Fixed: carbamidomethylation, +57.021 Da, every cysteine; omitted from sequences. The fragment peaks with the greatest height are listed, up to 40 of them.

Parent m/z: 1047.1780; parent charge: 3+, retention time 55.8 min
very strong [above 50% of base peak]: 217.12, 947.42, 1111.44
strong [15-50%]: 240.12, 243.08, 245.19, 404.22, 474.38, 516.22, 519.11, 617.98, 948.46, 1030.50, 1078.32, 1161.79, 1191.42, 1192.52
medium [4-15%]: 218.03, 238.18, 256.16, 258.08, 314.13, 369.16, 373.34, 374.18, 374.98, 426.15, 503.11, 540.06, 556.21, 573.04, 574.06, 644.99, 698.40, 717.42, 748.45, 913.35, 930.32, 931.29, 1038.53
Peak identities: a2 = 217.12, b2 = 245.19, b3 = 374.18, y3 = 404.22, y8^2 = 474.38, y4 = 519.11, b5-NH3 = 556.21, b5 = 573.04, y8-NH3 = 930.32, y8 = 947.42, y8 isotope = 948.46, y9 = 1078.32, y20^2 = 1111.44, y21^2 = 1161.79, y10 = 1191.42, y10 isotope = 1192.52
First choice: MIEQANMTPGTIFLSSQVLMPSEDDTKR
How sure: 90%
Could also be: n/a
Calculated mass: 3138.5036 Da | Share of listed intensity explained: 63% | Cleavages seen: 10 of 27 | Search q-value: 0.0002 | Protein: Uncharacterized HTH-type transcriptional regulator YmfC (ymfC, O31761) | Residues: 92-119 | Species: Bacillus subtilis | Precursor neutral mass: 3138.512 Da

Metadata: The sample analysed here came from Bacillus subtilis subsp. subtilis NCIB 3610 = ATCC 6051 = DSM 10. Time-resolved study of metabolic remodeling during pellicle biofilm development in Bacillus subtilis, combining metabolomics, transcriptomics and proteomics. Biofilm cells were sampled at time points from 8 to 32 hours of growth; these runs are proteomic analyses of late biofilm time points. The peptides result from digestion with trypsin. Fragmentation | HCD. Fragment masses are of low resolution, good to about 0.5 m/z.